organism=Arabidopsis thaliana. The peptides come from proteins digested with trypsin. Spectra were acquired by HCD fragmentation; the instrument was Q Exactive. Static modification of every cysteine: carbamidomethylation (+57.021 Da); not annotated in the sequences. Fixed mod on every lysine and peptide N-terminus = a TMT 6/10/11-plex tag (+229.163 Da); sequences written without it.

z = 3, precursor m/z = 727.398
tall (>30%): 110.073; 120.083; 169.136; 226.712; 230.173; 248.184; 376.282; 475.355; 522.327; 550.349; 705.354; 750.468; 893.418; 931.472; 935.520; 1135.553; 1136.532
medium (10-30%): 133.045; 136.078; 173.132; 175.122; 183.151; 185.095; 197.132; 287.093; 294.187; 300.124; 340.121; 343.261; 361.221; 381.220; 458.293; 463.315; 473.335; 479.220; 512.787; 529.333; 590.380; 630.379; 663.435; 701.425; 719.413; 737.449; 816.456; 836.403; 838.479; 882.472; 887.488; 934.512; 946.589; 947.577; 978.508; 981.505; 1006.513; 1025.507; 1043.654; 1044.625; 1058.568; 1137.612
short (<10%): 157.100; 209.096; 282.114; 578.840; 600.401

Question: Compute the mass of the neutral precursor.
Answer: 2179.172 Da, calculated as (m/z − 1.00728) × 3.

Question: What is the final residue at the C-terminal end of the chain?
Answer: Lysine [K].

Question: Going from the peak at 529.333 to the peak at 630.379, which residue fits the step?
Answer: The spacing of 101.046 matches threonine (T), whose residue mass is 101.048.

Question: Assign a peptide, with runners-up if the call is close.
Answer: LDATANDIPSDTFDVK [0.99]

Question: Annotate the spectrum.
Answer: 230.173 -> whole tag, 376.282 -> y1, 935.520 -> y6-H2O, 120.083 -> Imm-F, 475.355 -> y2, 737.449 -> y4, 701.425 -> b5, 590.380 -> y3, 1137.612 -> y8, 630.379 -> b4, 838.479 -> y5, 458.293 -> b2, 529.333 -> b3, 343.261 -> b1, 300.124 -> internal PSD, 282.114 -> internal PSD-H2O
Looks chimeric with: MTQDMGIEPPVSISSK/3 at m/z 726.73, with 463.315 -> y2, 550.349 -> y3, 663.435 -> y4, 705.354 -> b4, 750.468 -> y5, 836.403 -> b5, 893.418 -> b6, 946.589 -> y7, 1006.513 -> b7, 1043.654 -> y8, 1135.553 -> b8